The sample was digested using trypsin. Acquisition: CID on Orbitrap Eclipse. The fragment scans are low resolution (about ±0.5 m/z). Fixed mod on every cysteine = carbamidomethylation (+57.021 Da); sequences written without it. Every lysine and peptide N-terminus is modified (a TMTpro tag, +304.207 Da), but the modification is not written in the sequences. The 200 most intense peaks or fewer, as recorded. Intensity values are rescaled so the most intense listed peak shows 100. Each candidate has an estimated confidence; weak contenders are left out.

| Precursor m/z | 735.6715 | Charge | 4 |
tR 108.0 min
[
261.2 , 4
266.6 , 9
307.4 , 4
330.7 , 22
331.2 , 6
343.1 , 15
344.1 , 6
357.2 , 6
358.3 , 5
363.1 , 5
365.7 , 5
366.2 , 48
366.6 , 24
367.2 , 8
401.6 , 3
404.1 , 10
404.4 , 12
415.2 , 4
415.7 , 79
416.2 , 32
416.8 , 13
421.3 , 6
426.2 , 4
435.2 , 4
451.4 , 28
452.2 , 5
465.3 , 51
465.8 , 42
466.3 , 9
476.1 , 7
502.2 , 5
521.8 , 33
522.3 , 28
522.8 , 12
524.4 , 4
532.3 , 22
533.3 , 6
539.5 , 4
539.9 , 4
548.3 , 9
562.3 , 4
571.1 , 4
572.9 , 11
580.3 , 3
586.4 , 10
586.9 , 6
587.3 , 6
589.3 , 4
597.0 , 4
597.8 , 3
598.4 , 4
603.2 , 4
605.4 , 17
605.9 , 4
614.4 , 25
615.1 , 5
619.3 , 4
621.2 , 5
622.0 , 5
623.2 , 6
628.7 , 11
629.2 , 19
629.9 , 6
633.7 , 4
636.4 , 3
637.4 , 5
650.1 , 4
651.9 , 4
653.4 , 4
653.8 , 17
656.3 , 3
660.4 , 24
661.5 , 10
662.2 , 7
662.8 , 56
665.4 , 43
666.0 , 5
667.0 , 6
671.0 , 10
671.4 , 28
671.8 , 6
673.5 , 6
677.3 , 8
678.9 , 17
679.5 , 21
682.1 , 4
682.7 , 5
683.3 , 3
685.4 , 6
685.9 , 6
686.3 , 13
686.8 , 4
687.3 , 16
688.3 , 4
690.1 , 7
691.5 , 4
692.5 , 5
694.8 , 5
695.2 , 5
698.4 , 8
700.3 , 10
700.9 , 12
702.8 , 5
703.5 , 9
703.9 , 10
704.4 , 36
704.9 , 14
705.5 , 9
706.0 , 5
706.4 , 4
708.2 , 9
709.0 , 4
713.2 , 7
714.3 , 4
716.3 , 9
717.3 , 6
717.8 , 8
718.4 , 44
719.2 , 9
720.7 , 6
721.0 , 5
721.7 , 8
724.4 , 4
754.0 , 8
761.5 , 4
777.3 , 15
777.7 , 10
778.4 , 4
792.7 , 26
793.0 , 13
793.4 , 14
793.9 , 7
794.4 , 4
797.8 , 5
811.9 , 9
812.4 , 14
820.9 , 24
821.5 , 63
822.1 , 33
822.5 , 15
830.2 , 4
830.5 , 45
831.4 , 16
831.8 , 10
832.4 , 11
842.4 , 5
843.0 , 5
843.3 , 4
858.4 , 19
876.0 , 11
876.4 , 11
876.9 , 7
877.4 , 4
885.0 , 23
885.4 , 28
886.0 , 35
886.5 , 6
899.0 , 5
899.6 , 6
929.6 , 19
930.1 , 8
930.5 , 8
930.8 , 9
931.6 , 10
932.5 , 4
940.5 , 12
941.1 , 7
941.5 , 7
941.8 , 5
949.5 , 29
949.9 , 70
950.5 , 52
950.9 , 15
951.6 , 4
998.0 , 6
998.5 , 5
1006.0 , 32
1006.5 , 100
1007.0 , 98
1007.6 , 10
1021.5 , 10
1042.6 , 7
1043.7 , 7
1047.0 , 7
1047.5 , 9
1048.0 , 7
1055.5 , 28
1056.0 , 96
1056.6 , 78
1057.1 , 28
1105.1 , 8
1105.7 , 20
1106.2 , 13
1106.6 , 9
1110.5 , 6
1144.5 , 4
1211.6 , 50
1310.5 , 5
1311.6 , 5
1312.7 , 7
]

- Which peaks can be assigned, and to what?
  1056.0 is y19 2+, 949.9 is y17 2+, 465.3 is y8 2+ or b6 2+, 830.5 is b5, 704.4 is y19 3+, 1006.0 is y18 2+ or b16 2+, 792.7 is y14 2+, 820.9 is y15 2+, 660.4 is b3, 885.0 is y16 2+, 532.3 is b2, 929.6 is y8 or b6, 831.4 is b5 13C, 404.4 is b1, 661.5 is b3 13C, 1042.6 is b7, 533.3 is b2 13C

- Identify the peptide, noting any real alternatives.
  1) VQQAVVIEQGTLLIVDNYLAVHGR, probability 99%

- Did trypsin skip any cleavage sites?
  Zero.

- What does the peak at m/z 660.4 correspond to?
  The peak at m/z 660.4 comes from b3, that is, the first 3 residues (VQQ), charge 1+.

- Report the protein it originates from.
  Oxygenase (Secreted protein) (KY5_0486c, A0A291Q1Y9), residues 277 to 300.

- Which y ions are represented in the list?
  y14, y15, y16, y17 and y19.